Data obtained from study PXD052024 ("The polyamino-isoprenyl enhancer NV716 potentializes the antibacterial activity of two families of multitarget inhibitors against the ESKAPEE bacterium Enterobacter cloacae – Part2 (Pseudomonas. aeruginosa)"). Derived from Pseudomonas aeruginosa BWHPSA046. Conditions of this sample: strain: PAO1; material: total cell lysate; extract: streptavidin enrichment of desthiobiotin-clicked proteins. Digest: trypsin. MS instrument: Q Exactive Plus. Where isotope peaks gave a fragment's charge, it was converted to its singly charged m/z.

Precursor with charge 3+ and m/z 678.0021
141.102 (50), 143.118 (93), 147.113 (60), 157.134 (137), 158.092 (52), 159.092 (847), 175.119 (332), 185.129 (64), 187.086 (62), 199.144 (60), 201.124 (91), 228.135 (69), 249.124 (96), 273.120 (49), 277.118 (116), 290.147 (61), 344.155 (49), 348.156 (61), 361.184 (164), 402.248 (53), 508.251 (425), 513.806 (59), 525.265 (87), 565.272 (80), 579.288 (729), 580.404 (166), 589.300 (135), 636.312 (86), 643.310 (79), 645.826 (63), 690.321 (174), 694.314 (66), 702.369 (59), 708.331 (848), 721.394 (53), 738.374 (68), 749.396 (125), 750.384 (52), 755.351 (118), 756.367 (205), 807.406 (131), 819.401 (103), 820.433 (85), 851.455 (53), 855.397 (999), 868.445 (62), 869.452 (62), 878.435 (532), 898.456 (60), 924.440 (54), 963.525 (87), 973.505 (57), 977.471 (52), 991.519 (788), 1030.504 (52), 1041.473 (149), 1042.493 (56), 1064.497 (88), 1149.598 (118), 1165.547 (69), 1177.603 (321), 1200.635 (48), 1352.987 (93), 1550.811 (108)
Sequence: ALGEAHGIELWFEAFADR
Match confidence: 99%
Could also be: none in contention
Modified residues: none; Chemical formula: C94H134N24O27; Calculated monoisotopic mass: 2030.9850 Da; Precursor error: -0.3 ppm; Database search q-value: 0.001; Neutral mass: 2030.984 Da
Peak assignments: 855.397 is y7+, 708.331 is y6+, 159.092 is imm W, 991.519 is b10+, 579.288 is b6+, 878.435 is b9+, 508.251 is y4+, 175.119 is y1+, 1177.603 is b11+, 690.321 is y6-H2O+, 361.184 is y3+, 1041.473 is y8+, 157.134 is a2+, 589.300 is b11++, 749.396 is b8+, 1149.598 is a11+, 277.118 is int. FE, 249.124 is int. FE-CO, 963.525 is a10+, 636.312 is b7+, 185.129 is b2+, 290.147 is y2+, 348.156 is int. FEA, 973.505 is b10-H2O+, 1042.493 is y8+ M+1, 924.440 is y16++, 721.394 is a8+, 158.092 is y1-NH3+, 273.120 is y2-NH3+, 344.155 is y3-NH3+